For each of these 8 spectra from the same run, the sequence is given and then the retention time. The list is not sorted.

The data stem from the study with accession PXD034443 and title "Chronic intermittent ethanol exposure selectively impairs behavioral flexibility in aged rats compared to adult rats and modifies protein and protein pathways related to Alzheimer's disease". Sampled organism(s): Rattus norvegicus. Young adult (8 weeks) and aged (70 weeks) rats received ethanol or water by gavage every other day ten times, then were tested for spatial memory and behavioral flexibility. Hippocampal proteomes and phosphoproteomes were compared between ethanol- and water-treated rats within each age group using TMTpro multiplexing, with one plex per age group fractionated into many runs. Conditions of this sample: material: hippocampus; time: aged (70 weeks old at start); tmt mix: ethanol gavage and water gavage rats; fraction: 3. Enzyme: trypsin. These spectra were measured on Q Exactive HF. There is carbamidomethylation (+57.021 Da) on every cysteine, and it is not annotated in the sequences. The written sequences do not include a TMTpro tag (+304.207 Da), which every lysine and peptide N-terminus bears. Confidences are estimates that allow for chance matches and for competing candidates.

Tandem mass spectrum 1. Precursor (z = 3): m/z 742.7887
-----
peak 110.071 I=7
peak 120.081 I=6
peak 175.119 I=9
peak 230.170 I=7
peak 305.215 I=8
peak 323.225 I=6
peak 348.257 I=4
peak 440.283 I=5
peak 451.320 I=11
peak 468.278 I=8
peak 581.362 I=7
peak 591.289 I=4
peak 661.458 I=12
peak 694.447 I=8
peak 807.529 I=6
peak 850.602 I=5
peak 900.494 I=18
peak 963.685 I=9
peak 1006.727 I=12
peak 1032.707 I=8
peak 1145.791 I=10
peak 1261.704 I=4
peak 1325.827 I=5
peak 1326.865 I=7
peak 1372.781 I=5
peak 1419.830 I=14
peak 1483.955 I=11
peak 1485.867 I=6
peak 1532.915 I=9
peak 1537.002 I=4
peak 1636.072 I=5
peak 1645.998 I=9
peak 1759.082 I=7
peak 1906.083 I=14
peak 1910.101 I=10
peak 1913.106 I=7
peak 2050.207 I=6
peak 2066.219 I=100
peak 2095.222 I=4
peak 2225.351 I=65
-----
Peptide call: YILISKPLVWTER (confident)
Fragment matches: 175.119 is y1 | 591.289 is y4 | 900.494 is y7 | 1419.830 is y9 | 1532.915 is y10 | 1645.998 is y11 | 1759.082 is y12 | 468.278 is b1 | 581.362 is b2 | 694.447 is b3 | 807.529 is b4 | 1326.865 is b6 | 1537.002 is b8 | 1636.072 is b9 | 440.283 is a1 | 305.215 is cleaved tag
RT: 84.2 min

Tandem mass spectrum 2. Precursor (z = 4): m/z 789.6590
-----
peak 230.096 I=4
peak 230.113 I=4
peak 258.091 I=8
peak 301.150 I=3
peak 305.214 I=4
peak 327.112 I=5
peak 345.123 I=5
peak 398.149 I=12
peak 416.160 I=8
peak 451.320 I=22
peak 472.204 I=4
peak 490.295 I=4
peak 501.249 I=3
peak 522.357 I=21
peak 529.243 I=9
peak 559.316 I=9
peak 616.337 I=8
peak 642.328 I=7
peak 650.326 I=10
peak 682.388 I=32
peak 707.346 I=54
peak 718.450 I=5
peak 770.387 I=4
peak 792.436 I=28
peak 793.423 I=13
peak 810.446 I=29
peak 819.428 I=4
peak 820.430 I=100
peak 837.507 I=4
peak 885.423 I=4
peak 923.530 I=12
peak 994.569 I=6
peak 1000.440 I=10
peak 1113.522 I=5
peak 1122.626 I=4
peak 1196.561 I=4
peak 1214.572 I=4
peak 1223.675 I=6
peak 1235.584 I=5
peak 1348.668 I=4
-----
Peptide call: NACGIPCSALLQDDITQAIQCAK (confident)
Fragment matches: 451.320 is y1 | 522.357 is y2 | 682.388 is y3 | 810.446 is y4 | 923.530 is y5 | 994.569 is y6 | 1122.626 is y7 | 1223.675 is y8 | 490.295 is b2 | 650.326 is b3 | 707.346 is b4 | 820.430 is b5 | 1235.584 is b9 | 1348.668 is b10 | 792.436 is y4-H2O | 793.423 is y4-NH3 | 230.096 is internal-PC-CO | 230.113 is internal-TQ | 258.091 is internal-PC | 301.150 is internal-TQA | 327.112 is internal-PCS-H2O | 345.123 is internal-PCS | 416.160 is internal-PCSA | 472.204 is internal-LQDD | 529.243 is internal-PCSAL | 642.328 is internal-PCSALL | 305.214 is cleaved tag
RT: 93.1 min

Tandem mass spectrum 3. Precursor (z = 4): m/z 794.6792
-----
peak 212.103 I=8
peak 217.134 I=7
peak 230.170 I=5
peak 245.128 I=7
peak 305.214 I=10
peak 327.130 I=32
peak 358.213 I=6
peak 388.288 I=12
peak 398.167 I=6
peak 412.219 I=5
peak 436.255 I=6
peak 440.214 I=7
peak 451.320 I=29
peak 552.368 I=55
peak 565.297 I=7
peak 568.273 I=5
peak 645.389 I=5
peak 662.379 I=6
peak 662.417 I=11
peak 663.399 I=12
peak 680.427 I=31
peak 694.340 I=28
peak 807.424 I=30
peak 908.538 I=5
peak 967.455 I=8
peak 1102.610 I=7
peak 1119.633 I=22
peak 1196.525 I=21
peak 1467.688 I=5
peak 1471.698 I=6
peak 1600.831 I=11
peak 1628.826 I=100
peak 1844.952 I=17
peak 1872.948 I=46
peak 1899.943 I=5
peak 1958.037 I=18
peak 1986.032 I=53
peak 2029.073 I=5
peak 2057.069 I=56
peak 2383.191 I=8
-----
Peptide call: MEEICGGDKPFLAPNDLQTK (confident)
Fragment matches: 451.320 is y1 | 552.368 is y2 | 680.427 is y3 | 908.538 is y5 | 1119.633 is y7 | 436.255 is b1 | 565.297 is b2 | 694.340 is b3 | 807.424 is b4 | 967.455 is b5 | 1196.525 is b8 | 1628.826 is b9 | 1872.948 is b11 | 1986.032 is b12 | 2057.069 is b13 | 2383.191 is b16 | 662.417 is y3-H2O | 663.399 is y3-NH3 | 1102.610 is y7-NH3 | 1600.831 is a9 | 1844.952 is a11 | 1958.037 is a12 | 2029.073 is a13 | 212.103 is internal-PN | 217.134 is internal-PF-CO | 245.128 is internal-PF | 327.130 is internal-PND | 358.213 is internal-PFL | 398.167 is internal-APND | 440.214 is internal-PNDL | 568.273 is internal-PNDLQ | 645.389 is internal-DKP | 662.379 is internal-GGDK | 305.214 is cleaved tag
RT: 74.5 min

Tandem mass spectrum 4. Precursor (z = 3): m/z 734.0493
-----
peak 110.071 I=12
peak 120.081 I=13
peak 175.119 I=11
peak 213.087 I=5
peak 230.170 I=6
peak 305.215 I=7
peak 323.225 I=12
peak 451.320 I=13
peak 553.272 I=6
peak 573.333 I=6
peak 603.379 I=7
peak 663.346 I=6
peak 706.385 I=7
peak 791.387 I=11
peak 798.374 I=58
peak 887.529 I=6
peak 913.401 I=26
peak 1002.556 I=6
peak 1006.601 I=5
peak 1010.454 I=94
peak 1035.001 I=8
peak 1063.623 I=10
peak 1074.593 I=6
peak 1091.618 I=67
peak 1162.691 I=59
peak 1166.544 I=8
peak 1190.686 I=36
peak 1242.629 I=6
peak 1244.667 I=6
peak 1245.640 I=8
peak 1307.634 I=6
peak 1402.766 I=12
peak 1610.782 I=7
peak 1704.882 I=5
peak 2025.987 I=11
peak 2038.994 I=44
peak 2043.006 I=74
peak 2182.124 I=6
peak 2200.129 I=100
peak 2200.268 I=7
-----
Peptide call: REPLSFGVPDGSTGFSSR (confident)
Fragment matches: 175.119 is y1 | 553.272 is y5 | 798.374 is y8 | 913.401 is y9 | 1010.454 is y10 | 1166.544 is y12 | 1610.782 is y16 | 887.529 is b5 | 1091.618 is b7 | 1190.686 is b8 | 1402.766 is b10 | 1704.882 is b14 | 573.333 is b2-NH3 | 1074.593 is b7-NH3 | 1063.623 is a7 | 1162.691 is a8 | 2200.129 is precursor | 213.087 is internal-PD | 120.081 is imm F | 305.215 is cleaved tag
RT: 60.6 min

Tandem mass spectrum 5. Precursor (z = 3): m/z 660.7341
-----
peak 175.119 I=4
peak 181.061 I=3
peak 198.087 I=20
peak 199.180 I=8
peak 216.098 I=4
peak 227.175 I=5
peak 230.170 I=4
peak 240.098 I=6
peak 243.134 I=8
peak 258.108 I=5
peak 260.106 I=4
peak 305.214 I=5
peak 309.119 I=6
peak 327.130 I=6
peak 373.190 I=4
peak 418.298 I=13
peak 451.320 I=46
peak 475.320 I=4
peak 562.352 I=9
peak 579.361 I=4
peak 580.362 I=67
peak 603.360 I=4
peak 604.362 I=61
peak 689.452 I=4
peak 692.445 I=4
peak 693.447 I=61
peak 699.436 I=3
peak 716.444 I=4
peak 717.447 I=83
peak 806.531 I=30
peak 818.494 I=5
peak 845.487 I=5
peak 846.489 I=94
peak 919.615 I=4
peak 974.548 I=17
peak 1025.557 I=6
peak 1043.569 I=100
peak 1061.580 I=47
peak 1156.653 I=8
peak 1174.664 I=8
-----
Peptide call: IGELEQSLLLEK (confident)
Fragment matches: 451.320 is y1 | 580.362 is y2 | 693.447 is y3 | 806.531 is y4 | 919.615 is y5 | 418.298 is b1 | 475.320 is b2 | 604.362 is b3 | 717.447 is b4 | 846.489 is b5 | 974.548 is b6 | 1061.580 is b7 | 1174.664 is b8 | 562.352 is y2-H2O | 699.436 is b4-H2O | 1043.569 is b7-H2O | 1156.653 is b8-H2O | 689.452 is a4 | 818.494 is a5 | 198.087 is internal-QS-H2O | 199.180 is internal-LL-CO | 216.098 is internal-QS | 227.175 is internal-LL | 240.098 is internal-EQ-H2O | 243.134 is internal-EL | 258.108 is internal-EQ | 305.214 is cleaved tag
RT: 92.2 min

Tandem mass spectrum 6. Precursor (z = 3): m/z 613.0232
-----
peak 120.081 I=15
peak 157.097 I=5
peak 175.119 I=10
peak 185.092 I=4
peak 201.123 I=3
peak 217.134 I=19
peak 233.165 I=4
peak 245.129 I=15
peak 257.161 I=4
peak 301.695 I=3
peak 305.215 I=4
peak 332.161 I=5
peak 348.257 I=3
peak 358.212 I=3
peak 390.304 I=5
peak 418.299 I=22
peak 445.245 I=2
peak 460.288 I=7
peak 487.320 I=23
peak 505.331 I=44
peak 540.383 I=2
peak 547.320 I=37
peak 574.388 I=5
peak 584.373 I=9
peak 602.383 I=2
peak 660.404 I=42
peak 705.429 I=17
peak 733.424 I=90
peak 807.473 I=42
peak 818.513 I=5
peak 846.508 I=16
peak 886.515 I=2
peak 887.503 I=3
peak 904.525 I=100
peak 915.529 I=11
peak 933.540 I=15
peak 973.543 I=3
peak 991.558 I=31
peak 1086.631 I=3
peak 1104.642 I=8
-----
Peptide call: ISPMLSPFISSVVR (confident)
Fragment matches: 175.119 is y1 | 460.288 is y4 | 547.320 is y5 | 660.404 is y6 | 807.473 is y7 | 904.525 is y8 | 991.558 is y9 | 1104.642 is y10 | 418.299 is b1 | 505.331 is b2 | 602.383 is b3 | 733.424 is b4 | 846.508 is b5 | 933.540 is b6 | 257.161 is y2-NH3 | 886.515 is y8-H2O | 887.503 is y8-NH3 | 973.543 is y9-H2O | 1086.631 is y10-H2O | 487.320 is b2-H2O | 584.373 is b3-H2O | 915.529 is b6-H2O | 390.304 is a1 | 574.388 is a3 | 705.429 is a4 | 818.513 is a5 | 157.097 is internal-SP-CO | 185.092 is internal-SP | 201.123 is internal-LS | 217.134 is internal-PF-CO | 245.129 is internal-PF | 332.161 is internal-SPF | 358.212 is internal-PFI | 445.245 is internal-LSPF | 120.081 is imm F | 305.215 is cleaved tag
RT: 97.0 min

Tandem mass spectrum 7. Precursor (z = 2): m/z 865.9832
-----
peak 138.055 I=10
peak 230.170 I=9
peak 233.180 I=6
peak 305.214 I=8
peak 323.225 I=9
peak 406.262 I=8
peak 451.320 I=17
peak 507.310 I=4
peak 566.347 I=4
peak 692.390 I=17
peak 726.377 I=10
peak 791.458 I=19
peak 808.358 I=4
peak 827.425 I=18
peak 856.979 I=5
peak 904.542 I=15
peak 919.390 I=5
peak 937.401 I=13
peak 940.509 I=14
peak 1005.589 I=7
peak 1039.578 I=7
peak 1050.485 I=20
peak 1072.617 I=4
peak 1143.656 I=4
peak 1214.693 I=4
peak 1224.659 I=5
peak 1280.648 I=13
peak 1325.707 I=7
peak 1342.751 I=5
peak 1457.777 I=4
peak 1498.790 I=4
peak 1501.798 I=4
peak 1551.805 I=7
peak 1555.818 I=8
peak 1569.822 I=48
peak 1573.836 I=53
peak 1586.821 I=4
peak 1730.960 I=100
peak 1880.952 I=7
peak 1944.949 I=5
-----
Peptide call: TTGQVLTCDK (confident)
Fragment matches: 451.320 is y1 | 566.347 is y2 | 726.377 is y3 | 827.425 is y4 | 940.509 is y5 | 1039.578 is y6 | 1224.659 is y8 | 1325.707 is y9 | 406.262 is b1 | 507.310 is b2 | 692.390 is b4 | 791.458 is b5 | 904.542 is b6 | 1005.589 is b7 | 1280.648 is b9 | 856.979 is precursor-H2O(2+) | 1730.960 is precursor | 305.214 is cleaved tag
RT: 44.6 min

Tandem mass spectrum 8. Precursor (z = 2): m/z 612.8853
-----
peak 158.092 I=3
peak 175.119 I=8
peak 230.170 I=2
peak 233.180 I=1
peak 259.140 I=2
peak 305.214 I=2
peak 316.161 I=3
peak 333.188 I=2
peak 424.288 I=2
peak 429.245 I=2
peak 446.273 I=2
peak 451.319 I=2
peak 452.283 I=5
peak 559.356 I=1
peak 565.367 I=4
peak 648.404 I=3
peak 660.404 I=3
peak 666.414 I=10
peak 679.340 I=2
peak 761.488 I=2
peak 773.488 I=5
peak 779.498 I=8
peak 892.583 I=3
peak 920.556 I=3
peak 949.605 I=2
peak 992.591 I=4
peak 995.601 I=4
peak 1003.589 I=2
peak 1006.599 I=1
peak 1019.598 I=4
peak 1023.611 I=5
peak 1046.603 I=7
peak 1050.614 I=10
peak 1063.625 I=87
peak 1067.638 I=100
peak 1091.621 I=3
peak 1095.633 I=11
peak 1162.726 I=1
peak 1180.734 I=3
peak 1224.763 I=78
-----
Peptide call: FITILGTR (confident)
Fragment matches: 175.119 is y1 | 333.188 is y3 | 446.273 is y4 | 559.356 is y5 | 660.404 is y6 | 773.488 is y7 | 452.283 is b1 | 565.367 is b2 | 666.414 is b3 | 779.498 is b4 | 892.583 is b5 | 949.605 is b6 | 158.092 is y1-NH3 | 259.140 is y2-NH3 | 316.161 is y3-NH3 | 429.245 is y4-NH3 | 648.404 is b3-H2O | 761.488 is b4-H2O | 424.288 is a1 | 1224.763 is precursor | 305.214 is cleaved tag
RT: 80.7 min